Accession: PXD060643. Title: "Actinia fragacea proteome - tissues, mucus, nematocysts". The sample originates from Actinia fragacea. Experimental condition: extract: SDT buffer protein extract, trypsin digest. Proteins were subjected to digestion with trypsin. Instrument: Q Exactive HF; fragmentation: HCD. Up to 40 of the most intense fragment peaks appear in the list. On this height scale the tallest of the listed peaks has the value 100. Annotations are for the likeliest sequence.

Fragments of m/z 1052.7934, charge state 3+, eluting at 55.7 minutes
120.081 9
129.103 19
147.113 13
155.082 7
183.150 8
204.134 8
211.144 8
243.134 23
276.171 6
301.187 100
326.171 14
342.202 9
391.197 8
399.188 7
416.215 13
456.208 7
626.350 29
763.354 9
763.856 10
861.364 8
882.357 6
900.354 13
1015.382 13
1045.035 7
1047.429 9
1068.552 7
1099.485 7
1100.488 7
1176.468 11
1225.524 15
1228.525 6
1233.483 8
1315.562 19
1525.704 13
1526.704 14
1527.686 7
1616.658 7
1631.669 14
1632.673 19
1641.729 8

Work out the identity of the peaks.
120.081 imm(F), 129.103 y1-18, 147.113 y1, 155.082 internal GP, 183.150 internal PL-28, 204.134 y2, 211.144 internal PL, 276.171 b2, 301.187 y3, 326.171 internal DPL, 391.197 b3, 399.188 y4-17, 416.215 y4, 456.208 internal KDPD, 626.350 y6, 763.354 y14^2, 763.856 y14^2 M+1, 861.364 b7, 1047.429 b9, 1099.485 y10, 1100.488 y10 M+1, 1176.468 b10, 1228.525 y11, 1233.483 b11, 1315.562 y12, 1525.704 y14, 1526.704 y14 M+1, 1631.669 b15, 1632.673 b15 M+1

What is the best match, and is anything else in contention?
FKDPDEEGEEGPSVDPLSEDENDPLDPGK
Match confidence: 99%

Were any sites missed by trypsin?
Yes, 1: after K2.